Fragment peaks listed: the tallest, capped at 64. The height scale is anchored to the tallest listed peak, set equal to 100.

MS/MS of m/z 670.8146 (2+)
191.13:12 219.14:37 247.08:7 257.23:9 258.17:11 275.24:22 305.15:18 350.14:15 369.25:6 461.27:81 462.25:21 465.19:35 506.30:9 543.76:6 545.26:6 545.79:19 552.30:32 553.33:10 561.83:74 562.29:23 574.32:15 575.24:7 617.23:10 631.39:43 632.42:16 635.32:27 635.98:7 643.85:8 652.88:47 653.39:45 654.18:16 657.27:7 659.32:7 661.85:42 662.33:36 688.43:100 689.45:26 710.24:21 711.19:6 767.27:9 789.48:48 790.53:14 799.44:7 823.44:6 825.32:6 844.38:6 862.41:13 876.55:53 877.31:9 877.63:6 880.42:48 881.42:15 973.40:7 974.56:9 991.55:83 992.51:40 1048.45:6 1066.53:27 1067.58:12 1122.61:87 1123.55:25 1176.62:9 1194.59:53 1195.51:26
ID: AFMDSTGGLWQK
Reliability: confident
Calculated monoisotopic mass: 1339.6231 Da | Share of listed intensity explained: 83% | Bond coverage: 10 of 11 | Protein: Flavodoxin-like domain-containing protein (AB1Y20_004401, A0AB34IYQ8) | Neutral mass: 1339.615 Da
Peak identities:
275.24 y2+
461.27 y3+
574.32 y4+
631.39 y5+
688.43 y6+
789.48 y7+
876.55 y8+
991.55 y9+
1122.61 y10+
561.83 y10++
219.14 b2+
350.14 b3+
465.19 b4+
552.30 b5+
653.39 b6+
710.24 b7+
767.27 b8+
880.42 b9+
1066.53 b10+
1194.59 b11+
257.23 y2-H2O+
258.17 y2-NH3+
973.40 y9-H2O+
974.56 y9-NH3+
862.41 b9-H2O+
1048.45 b10-H2O+
1176.62 b11-H2O+
191.13 a2+
635.32 b6-H2O+ or y11++
661.85 p-H2O++
462.25 y3+ iso1
553.33 b5+ iso1
575.24 y4+ iso1
632.42 y5+ iso1
689.45 y6+ iso1
711.19 b7+ iso1
790.53 y7+ iso1
881.42 b9+ iso1
992.51 y9+ iso1
1067.58 b10+ iso1
1123.55 y10+ iso1
1195.51 b11+ iso1

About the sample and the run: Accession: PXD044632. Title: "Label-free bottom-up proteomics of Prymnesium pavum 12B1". The sample comes from Prymnesium parvum. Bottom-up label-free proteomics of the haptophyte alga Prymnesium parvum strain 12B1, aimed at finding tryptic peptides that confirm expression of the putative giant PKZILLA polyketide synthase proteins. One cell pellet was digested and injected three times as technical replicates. Sample details: strain: 12B1; material: lyophilized cell pellet; extract: tryptic peptides (urea/SDS lysate). The enzyme used for digestion was trypsin. Setup: Orbitrap Fusion, CID. Fragments were measured at unit resolution, so match them within 0.5 m/z.